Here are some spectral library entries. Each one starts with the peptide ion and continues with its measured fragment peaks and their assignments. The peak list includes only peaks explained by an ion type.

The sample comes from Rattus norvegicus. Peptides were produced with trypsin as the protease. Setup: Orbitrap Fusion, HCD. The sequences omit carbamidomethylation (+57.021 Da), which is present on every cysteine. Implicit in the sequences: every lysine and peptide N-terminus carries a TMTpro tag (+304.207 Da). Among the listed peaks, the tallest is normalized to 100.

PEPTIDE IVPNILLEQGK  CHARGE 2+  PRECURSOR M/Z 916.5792
```text
212.103	13 "int PN"
305.214	24 "cleaved tag"
325.187	10 "int PNI"
390.303	39 "a1"
418.298	100 "b1"
438.271	4 "int PNIL"
451.319	9 "y1"
489.372	8 "a2"
508.341	20 "y2"
517.366	53 "b2"
551.354	3 "int PNILL"
618.390	3 "y3-H2O"
619.373	7 "y3-NH3"
636.400	12 "y3"
680.397	3 "int PNILLE"
728.462	12 "b4"
747.431	3 "y4-H2O"
765.442	11 "y4"
813.551	3 "a5"
841.546	6 "b5"
878.526	12 "y5"
954.630	4 "b6"
991.610	9 "y6"
1104.693	3 "y7"
1315.789	13 "y9"
```
ID confidence: firm, 99%

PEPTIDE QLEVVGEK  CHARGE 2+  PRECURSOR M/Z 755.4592
```text
305.214	66 "cleaved tag"
405.278	26 "a1"
433.273	100 "b1"
451.320	60 "y1"
518.362	13 "a2"
546.357	29 "b2"
580.362	11 "y2"
637.384	64 "y3"
675.399	89 "b3"
736.452	27 "y4"
746.472	15 "a4"
774.468	53 "b4"
835.520	20 "y5"
873.535	28 "b5"
```
ID confidence: firm, 99%